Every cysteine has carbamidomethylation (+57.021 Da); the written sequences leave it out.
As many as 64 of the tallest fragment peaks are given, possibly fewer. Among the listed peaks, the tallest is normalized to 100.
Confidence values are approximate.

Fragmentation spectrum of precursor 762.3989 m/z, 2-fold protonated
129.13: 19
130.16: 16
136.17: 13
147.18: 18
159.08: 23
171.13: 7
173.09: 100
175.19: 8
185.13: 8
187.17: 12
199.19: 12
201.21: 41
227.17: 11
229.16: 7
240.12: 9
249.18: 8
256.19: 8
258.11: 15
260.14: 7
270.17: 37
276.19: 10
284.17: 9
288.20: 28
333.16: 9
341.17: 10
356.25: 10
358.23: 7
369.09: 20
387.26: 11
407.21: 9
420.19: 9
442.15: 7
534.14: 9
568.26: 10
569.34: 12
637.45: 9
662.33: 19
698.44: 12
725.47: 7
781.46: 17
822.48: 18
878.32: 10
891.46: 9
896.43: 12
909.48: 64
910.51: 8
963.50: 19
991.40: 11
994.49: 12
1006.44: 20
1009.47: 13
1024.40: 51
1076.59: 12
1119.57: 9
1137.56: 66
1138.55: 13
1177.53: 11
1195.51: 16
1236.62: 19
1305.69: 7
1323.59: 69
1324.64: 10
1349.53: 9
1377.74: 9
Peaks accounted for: none made
Possible identities: no peptide assigned
Neutral mass: 1522.783 Da

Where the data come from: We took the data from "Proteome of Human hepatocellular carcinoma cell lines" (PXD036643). Biological source: Homo sapiens. Experimental condition: run type: fraction series; strain: HCCLM3; material: cultured cells; health: hepatocellular carcinoma; medium: DMEM with 10% fetal bovine serum; extract: whole-cell lysate tryptic peptides, high-pH reversed-phase fractionated; fraction: 4. The digest was prepared with trypsin. MS2 spectra: HCD, acquired on Q Exactive HF. Low-resolution MS/MS; allow 0.5 m/z on fragment masses.